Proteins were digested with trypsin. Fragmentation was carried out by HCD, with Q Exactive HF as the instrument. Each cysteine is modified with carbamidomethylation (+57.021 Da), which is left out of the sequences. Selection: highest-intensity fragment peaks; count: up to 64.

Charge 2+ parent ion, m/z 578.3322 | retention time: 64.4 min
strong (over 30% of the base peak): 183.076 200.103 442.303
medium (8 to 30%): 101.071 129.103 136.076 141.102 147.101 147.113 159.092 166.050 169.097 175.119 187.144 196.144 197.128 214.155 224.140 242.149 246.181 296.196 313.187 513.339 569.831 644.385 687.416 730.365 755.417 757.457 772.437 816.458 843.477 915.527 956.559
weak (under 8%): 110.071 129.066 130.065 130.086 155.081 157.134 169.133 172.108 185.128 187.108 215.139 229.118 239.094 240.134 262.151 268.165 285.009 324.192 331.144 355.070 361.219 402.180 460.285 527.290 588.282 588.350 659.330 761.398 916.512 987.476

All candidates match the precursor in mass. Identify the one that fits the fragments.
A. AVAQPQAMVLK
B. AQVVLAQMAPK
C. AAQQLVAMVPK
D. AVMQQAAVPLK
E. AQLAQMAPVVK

It is E, AQLAQMAPVVK. How many b and y ions does each candidate match? 2 for A, 3 for B, 3 for C, 1 for D and 10 for E.

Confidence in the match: secure
Annotation: b2 200.103, y4 442.303, b2-17 183.076, b3 313.187, y8 843.477, Q immonium 101.071, y2 246.181, y5 513.339, y9 956.559, y6 644.385, y1 147.113, PVV internal 296.196, y1-18 129.103, y7 772.437, y7-17 755.417, AQM internal 331.144, APV internal 268.165, y1-17 130.086, AQMA internal 402.180, a2 172.108
Probably mixed in: QLVEVQVVSR (2+, m/z 578.84): y1 175.119, b2 242.149, y2 262.151, y3 361.219, y4 460.285, y5 588.350, y6 687.416, y7 816.458, y8 915.527